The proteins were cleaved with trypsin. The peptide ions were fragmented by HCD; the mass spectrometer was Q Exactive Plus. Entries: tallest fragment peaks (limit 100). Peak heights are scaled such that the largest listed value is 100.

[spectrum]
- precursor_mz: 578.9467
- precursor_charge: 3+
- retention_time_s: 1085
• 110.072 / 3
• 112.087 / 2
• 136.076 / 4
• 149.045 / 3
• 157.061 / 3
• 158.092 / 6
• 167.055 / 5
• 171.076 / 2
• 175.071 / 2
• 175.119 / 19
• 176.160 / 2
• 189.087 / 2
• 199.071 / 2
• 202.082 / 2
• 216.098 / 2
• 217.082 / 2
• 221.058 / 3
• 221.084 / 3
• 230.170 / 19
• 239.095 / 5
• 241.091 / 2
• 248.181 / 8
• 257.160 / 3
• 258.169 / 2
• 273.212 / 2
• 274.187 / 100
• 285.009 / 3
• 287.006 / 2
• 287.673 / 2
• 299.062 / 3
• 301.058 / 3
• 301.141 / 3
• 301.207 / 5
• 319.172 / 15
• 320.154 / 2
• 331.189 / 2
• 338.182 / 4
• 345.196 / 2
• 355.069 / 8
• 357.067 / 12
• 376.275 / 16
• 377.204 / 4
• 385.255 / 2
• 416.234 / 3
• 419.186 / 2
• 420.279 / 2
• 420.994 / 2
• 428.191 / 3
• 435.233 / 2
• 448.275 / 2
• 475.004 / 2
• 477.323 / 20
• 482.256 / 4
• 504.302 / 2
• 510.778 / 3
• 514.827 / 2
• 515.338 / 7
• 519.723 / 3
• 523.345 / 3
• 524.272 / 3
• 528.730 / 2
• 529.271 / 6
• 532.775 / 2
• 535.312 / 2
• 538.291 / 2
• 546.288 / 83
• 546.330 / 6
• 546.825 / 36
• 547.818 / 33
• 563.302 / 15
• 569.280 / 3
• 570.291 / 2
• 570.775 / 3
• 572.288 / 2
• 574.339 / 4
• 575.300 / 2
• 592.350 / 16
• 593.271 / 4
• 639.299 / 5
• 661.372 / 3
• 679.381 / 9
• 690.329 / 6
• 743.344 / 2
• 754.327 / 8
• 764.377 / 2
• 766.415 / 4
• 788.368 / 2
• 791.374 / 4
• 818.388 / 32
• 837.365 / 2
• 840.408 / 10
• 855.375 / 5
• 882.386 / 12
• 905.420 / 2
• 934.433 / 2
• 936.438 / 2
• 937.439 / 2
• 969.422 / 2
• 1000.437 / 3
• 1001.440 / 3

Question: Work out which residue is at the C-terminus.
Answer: K = lysine.

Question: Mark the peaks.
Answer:
mz,ion
376.275,y1 +K[+229.1629]
477.323,y2 +T
592.350,y3 +D
679.381,y4 +S
766.415,y5 +S
377.204,b1 +[+229.1629]-M[+15.9949]
524.272,b2 +F
639.299,b3 +D
754.327,b4 +D
855.375,b5 +T
969.422,b6 +N
574.339,y3-H2O
287.673,y3-H2O++
661.372,y4-H2O
331.189,y4-H2O++
575.300,b3-CH4SO
690.329,b4-CH4SO
791.374,b5-CH4SO
837.365,b5-H2O
905.420,b6-CH4SO
230.170,tag ion

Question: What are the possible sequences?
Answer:
- [+229.1629]-M[+15.9949]FDDTNSSDTK[+229.1629] | 99%

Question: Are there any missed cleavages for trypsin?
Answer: No, none.

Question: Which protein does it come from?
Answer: HyaD/HybD family hydrogenase maturation endopeptidase (hybD, A0A6P1ZK69), residues 1 to 11.